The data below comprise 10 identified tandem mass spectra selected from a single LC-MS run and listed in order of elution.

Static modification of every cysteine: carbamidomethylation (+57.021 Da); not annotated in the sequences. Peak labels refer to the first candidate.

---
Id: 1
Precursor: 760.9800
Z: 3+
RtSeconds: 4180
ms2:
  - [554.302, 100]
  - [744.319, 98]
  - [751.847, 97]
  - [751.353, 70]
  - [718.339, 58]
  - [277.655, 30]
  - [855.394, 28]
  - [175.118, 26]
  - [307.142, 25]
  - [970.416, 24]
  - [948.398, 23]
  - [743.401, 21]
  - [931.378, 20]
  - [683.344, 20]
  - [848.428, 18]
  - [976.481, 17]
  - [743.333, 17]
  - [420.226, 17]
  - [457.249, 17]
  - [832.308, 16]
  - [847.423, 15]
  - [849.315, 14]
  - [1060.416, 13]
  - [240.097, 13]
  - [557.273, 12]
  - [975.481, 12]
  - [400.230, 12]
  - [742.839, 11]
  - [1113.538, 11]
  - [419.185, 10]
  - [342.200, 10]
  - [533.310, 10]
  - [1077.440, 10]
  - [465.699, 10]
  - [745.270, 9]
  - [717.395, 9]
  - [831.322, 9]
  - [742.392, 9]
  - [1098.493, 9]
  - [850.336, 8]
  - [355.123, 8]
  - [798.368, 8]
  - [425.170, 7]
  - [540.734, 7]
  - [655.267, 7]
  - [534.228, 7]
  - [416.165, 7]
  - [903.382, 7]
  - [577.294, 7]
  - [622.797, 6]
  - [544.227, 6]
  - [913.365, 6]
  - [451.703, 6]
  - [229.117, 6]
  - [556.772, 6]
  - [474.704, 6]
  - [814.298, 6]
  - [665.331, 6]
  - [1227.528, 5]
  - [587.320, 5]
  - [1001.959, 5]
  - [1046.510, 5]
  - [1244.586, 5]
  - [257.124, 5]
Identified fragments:
175.12,y1+
277.66,y5++
400.23,y3+
457.25,y4+
540.73,y10-H2O++
554.30,y5+
665.33,y6-H2O+
683.34,y6+
798.37,y7+
855.39,y8+
970.42,y9+
1227.53,y11+
Hits:
* (ac)-M(ox)REDYDSVEQDGDEPGPQR [confident]
Matched intensity: 25%

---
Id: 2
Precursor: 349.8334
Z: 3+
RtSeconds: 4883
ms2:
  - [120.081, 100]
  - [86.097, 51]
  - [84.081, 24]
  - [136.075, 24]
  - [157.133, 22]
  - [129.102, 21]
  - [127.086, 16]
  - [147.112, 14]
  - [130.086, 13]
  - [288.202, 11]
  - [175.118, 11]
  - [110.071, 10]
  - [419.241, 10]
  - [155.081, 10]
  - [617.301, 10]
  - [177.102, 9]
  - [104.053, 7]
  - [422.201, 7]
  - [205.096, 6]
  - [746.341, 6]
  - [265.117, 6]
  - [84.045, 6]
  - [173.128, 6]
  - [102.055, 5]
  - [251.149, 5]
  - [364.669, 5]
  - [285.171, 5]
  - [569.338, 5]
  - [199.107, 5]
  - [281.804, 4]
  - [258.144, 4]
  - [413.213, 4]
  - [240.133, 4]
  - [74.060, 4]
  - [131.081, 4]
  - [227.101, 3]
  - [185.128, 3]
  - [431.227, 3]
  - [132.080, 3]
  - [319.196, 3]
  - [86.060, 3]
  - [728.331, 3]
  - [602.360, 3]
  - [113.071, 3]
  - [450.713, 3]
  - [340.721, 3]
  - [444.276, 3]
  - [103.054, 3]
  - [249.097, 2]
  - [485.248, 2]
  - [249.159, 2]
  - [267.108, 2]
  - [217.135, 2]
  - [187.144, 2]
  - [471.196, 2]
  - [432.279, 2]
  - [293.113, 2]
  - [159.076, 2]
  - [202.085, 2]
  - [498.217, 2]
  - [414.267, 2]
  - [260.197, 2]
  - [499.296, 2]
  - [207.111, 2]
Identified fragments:
74.06,y1++
84.05,immonium E-H2O
84.08,immonium K-NH3
102.06,immonium E
110.07,immonium H
120.08,immonium F
129.10,y1-H2O+
130.09,y1-NH3+
147.11,y1+
177.10,a2+
205.10,b2+
207.11,y3++
258.14,y2-H2O+
281.80,y7+++
364.67,y6-H2O++
413.21,y3+
422.20,y7++
450.71,y8++
471.20,internal-EGFH
617.30,y5+
728.33,y6-H2O+
746.34,y6+
Hits:
* FGPEGFHEK [confident]
Matched intensity: 50%

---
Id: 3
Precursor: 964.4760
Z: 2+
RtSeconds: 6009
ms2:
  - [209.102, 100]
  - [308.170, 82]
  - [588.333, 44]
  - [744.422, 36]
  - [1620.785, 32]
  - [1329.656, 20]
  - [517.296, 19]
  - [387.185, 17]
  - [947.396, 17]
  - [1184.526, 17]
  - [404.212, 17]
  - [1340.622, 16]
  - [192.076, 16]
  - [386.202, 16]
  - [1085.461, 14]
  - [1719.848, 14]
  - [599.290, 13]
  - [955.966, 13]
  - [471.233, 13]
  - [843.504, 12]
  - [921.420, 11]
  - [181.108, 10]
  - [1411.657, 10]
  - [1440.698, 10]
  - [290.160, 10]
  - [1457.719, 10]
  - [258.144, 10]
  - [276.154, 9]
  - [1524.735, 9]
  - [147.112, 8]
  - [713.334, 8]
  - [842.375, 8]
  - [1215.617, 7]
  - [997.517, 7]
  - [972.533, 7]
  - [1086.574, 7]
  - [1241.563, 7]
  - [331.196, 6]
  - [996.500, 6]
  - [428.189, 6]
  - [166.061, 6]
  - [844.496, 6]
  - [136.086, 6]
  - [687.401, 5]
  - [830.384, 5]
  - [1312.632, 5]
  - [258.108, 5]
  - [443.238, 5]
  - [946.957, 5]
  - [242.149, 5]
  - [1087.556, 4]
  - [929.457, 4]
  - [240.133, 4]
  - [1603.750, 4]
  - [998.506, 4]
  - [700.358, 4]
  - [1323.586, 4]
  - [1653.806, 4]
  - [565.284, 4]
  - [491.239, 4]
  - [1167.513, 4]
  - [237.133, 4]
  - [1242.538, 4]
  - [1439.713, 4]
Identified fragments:
147.11,y1+
181.11,a2+
209.10,b2+
237.13,internal-HV
242.15,internal-IQ
258.11,internal-QE
258.14,y2-H2O+
276.15,y2+
290.16,b3-H2O+
308.17,b3+
386.20,y3-H2O+
387.19,y3-NH3+
404.21,y3+
443.24,a4+
471.23,b4+
517.30,y4+
588.33,y5+
599.29,b5+
687.40,y6+
713.33,b6+
744.42,y7+
842.38,b7+
955.97,precursor-NH3++
972.53,y9+
1085.46,b9+
1086.57,y10+
1184.53,b10+
1215.62,y11+
1312.63,y12-NH3+
1323.59,b12-NH3+
1329.66,y12+
1340.62,b12+
1411.66,b13+
1439.71,y13-H2O+
1440.70,y13-NH3+
1457.72,y13+
1524.74,b14+
1603.75,y14-NH3+
1620.79,y14+
1719.85,y15+
Hits:
* AHVYQNENEVGVAIQEK [confident]
Matched intensity: 80%

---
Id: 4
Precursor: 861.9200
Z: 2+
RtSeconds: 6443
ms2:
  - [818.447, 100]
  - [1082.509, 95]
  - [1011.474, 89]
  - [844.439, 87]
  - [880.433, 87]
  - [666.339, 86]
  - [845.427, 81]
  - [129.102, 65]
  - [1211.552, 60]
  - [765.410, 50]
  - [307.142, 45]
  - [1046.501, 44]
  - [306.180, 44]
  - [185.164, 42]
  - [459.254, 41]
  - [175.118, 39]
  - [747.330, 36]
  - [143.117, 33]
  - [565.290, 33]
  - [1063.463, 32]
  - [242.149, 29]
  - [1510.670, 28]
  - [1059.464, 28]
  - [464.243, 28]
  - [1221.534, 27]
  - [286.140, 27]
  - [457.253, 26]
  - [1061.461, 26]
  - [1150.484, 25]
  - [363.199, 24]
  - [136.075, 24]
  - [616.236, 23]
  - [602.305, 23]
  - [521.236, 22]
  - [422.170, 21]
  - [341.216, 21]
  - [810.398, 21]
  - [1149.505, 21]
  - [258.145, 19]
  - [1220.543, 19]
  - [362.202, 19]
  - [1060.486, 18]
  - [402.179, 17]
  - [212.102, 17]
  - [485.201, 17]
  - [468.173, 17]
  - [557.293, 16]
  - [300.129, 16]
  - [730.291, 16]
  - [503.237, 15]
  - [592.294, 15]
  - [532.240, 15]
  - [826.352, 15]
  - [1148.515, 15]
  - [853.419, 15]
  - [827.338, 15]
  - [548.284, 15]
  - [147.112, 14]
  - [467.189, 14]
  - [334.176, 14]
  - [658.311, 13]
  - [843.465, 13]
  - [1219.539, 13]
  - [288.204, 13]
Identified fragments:
175.12,y1+
185.16,a2+
300.13,internal-GGGQ
363.20,y3+
464.24,y4+
565.29,y5+
666.34,y6+
747.33,y15-NH3++
765.41,y7+
880.43,y8+
1011.47,y9+
1082.51,y10+
1211.55,y11+
1510.67,y15+
Hits:
* VLGGGQEAMDVTTTSTR [confident]
Matched intensity: 35%

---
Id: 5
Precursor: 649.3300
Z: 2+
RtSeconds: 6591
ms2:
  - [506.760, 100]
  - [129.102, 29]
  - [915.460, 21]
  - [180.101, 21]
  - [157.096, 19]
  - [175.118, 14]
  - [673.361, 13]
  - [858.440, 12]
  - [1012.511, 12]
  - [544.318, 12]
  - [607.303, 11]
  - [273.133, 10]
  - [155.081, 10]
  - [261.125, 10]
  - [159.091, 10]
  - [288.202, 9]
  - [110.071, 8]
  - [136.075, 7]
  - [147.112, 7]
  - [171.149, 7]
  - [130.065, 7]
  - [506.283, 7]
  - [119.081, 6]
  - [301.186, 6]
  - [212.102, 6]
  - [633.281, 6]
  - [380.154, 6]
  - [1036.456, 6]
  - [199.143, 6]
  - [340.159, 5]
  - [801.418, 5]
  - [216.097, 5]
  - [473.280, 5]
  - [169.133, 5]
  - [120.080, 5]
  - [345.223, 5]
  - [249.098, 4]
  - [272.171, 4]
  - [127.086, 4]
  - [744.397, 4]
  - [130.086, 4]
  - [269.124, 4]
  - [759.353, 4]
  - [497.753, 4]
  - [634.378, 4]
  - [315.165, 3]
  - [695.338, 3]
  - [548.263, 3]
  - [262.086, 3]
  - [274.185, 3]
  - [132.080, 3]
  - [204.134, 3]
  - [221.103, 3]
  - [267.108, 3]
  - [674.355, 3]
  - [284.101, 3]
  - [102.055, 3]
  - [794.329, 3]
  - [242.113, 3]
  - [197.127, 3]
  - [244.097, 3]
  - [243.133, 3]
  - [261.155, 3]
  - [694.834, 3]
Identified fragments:
102.06,immonium E
127.09,internal-PG-CO
129.10,a1+
155.08,internal-PG
157.10,b1+
175.12,y1+
212.10,internal-PGG
269.12,internal-PGGG
274.19,y2+
340.16,internal-PGGGA
345.22,y3+
473.28,y4+
497.75,y11-H2O++
506.76,y11++
544.32,y5+
673.36,y6+
744.40,y7+
801.42,y8+
858.44,y9+
915.46,y10+
1012.51,y11+
Hits:
* (carb)-LEPGGGAEAQAVR [fairly confident]
Matched intensity: 55%

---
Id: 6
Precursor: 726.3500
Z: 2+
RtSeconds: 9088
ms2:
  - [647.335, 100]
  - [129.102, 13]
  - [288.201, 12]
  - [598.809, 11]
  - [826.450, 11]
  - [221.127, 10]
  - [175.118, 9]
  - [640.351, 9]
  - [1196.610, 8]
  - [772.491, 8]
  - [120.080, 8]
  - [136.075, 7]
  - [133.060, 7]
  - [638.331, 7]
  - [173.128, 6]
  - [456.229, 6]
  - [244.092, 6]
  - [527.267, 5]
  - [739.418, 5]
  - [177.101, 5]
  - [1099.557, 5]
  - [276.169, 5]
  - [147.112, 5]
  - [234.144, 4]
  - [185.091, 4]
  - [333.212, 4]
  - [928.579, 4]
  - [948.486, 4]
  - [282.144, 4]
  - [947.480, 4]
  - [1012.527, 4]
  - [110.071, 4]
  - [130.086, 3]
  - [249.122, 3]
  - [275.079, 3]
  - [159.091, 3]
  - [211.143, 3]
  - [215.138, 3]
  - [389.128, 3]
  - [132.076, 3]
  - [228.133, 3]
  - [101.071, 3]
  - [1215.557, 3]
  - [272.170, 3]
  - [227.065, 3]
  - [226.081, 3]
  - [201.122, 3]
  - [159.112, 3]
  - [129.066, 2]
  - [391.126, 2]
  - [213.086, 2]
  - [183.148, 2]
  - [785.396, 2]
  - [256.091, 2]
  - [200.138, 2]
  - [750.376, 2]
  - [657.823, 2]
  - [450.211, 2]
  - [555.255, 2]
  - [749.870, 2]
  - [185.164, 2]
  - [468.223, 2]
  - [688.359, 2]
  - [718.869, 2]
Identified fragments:
101.07,internal-AG-CO
110.07,immonium H
129.07,internal-AG
159.09,immonium W
175.12,y1+
185.09,internal-PS
256.09,b2+
282.14,internal-PPS
456.23,y4+
468.22,internal-PPSW
527.27,y5+
555.26,internal-PPSWS
598.81,y11++
638.33,y12-H2O++
640.35,y6+
647.34,y12++
739.42,y7+
826.45,y8+
1012.53,y9+
1099.56,y10+
1196.61,y11+
Hits:
* (carb)-DPPSWSVLAGHSR [confident]
Matched intensity: 54%

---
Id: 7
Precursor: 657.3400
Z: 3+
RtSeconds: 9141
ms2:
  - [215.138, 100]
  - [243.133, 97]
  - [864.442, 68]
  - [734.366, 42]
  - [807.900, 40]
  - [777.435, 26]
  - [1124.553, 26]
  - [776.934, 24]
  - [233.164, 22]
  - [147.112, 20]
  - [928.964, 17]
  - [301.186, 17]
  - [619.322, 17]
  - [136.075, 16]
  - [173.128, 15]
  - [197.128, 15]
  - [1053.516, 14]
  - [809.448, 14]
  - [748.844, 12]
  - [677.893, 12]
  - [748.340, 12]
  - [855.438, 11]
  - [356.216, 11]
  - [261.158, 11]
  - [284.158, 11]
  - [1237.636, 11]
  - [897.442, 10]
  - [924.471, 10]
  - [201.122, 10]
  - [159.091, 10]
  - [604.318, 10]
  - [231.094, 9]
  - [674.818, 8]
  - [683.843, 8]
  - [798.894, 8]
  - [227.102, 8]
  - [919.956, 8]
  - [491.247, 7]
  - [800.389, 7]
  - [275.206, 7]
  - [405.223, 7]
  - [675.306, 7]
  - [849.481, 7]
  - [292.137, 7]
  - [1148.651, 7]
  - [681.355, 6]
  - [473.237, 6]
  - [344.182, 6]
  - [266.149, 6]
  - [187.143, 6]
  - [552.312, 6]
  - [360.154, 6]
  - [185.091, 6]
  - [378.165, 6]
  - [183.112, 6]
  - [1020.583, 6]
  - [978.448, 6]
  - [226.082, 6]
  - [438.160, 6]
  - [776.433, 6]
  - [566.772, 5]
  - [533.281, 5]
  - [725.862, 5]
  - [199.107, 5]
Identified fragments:
136.08,immonium Y
147.11,y1+
215.14,a2+
233.16,internal-LF-CO
243.13,b2+
261.16,internal-LF
275.21,y2+
344.18,internal-TEL
356.22,b3+
360.15,internal-FTE-H2O
378.17,internal-FTE
405.22,y6++
491.25,internal-ELFT
552.31,y4+
619.32,y10++
681.36,y5+
683.84,y11++
734.37,y12++
798.89,y13-H2O++
807.90,y13++
809.45,y6+
855.44,y14-H2O++
864.44,y14++
919.96,y15-H2O++
924.47,y7+
928.96,y15++
1053.52,y8+
1124.55,y9+
1237.64,y10+
Hits:
* LELFTELAEDKENYKK [confident]
Matched intensity: 66%

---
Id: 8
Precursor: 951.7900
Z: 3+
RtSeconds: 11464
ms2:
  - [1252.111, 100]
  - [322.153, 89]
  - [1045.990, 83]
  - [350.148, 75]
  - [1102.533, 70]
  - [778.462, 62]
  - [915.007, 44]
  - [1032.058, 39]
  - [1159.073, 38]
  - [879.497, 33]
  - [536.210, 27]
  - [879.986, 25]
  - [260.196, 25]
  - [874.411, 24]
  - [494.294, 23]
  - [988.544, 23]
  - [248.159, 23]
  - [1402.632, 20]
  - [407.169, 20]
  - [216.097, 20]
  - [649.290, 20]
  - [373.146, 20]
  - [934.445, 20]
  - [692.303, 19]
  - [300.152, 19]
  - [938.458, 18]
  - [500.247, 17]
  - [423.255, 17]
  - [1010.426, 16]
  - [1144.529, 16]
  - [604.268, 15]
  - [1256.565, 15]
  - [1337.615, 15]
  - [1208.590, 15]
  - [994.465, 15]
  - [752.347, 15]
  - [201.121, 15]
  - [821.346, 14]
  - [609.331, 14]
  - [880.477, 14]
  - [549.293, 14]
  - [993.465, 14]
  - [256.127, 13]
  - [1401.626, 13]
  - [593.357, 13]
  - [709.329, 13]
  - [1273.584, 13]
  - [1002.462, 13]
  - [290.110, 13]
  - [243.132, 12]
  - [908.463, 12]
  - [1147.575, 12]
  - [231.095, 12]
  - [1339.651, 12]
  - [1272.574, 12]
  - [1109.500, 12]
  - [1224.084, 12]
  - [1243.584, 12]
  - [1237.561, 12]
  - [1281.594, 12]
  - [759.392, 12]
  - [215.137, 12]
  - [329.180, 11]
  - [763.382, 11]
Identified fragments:
201.12,internal-IS
215.14,internal-EI-CO
216.10,internal-SQ
231.10,internal-TE
243.13,internal-EI
260.20,y2+
300.15,internal-GEI
322.15,a2+
329.18,internal-ISQ
350.15,b2+
373.15,internal-WGE
407.17,b3+
423.26,y3+
494.29,y4+
536.21,b4+
593.36,y5+
649.29,b5+
874.41,y14++
938.46,y15++
993.47,y16-H2O++
1002.46,y16++
1045.99,y17++
1102.53,y18++
1159.07,y19++
1243.58,y21-NH3++
1252.11,y21++
Hits:
* YWGEIISQQYNFDRDNTEVAYLK via the M+1 peak [fairly confident]
Matched intensity: 54%

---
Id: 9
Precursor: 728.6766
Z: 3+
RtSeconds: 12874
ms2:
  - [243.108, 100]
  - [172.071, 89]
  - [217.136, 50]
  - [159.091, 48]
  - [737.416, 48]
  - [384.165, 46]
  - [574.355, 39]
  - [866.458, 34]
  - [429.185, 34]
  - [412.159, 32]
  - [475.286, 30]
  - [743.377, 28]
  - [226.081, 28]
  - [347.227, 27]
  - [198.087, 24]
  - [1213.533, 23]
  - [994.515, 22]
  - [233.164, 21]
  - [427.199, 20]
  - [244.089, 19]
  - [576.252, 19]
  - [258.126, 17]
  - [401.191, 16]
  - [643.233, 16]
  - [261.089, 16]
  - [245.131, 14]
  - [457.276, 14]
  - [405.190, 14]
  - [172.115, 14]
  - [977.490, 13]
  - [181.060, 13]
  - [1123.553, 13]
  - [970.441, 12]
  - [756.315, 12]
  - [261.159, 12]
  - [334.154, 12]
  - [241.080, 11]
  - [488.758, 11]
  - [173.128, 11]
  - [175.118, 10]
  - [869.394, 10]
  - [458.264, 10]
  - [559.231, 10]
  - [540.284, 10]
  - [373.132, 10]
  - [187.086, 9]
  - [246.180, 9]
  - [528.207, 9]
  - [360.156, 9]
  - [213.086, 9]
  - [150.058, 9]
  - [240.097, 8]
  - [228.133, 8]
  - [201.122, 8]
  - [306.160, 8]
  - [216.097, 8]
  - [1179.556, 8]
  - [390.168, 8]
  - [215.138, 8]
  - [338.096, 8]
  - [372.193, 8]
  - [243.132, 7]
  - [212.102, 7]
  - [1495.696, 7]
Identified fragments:
159.09,immonium W
172.07,b1+
173.13,internal-TV-CO
201.12,internal-TV
215.14,internal-IE-CO
216.10,internal-EN-CO
226.08,b2-NH3+
228.13,internal-VQ
233.16,internal-FI-CO
243.11,b2+
243.13,internal-IE
244.09,internal-EN
246.18,y2+
261.16,internal-FI
306.16,internal-WF-CO
334.15,internal-WF
347.23,y3+
373.13,internal-ENE
401.19,a3+
405.19,internal-AWF
412.16,b3-NH3+
429.19,b3+
457.28,y4-H2O+
458.26,y4-NH3+
475.29,y4+
488.76,y8-H2O++
559.23,b4-NH3+
574.36,y5+
576.25,b4+
737.42,y6+
866.46,y7+
977.49,y8-NH3+
994.52,y8+
1123.55,y9+
1495.70,y12+
Hits:
* (carb)-QAWFIENEEQEYVQTVK [confident]
Matched intensity: 65%

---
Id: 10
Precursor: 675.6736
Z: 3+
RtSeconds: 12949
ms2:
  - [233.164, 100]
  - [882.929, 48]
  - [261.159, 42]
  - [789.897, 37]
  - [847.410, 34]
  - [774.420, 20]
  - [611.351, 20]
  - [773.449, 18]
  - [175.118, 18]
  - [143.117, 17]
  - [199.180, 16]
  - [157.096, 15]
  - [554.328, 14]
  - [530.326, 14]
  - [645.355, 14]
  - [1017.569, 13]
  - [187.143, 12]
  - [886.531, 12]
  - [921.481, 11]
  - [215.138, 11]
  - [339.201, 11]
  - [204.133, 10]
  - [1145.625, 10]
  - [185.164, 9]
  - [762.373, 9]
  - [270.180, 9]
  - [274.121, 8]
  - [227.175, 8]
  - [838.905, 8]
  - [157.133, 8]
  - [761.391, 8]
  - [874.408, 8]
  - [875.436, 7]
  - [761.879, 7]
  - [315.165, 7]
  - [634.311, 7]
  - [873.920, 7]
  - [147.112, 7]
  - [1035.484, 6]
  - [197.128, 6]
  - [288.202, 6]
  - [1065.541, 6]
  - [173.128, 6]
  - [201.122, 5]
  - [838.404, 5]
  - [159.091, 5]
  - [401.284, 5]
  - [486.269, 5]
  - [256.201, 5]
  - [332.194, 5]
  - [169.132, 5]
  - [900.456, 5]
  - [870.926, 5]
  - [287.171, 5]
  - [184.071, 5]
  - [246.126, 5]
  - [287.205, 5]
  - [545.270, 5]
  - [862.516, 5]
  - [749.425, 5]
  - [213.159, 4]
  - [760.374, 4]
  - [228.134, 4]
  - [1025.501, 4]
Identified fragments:
175.12,y1+
199.18,internal-LL-CO
227.18,internal-LL
233.16,a2+
261.16,b2+
288.20,y2+
332.19,b3+
401.28,y3+
530.33,y4+
645.36,y5+
761.39,y13++
773.45,y6+
789.90,y14++
838.40,y15-H2O++
838.91,y15-NH3++
847.41,y15++
873.92,y16-H2O++
874.41,y16-NH3++
882.93,y16++
886.53,y7+
1017.57,y8+
1145.63,y9+
Hits:
* FLAN(deam)GGDGFQMIKDELLR [confident]
Matched intensity: 57%

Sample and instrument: Source species: Homo sapiens. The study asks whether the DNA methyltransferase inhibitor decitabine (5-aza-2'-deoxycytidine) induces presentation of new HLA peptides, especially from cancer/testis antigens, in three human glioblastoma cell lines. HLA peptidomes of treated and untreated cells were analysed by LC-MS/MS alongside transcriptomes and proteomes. Recorded for this sample: material: glioblastoma cell line cells. Fragmentation: HCD.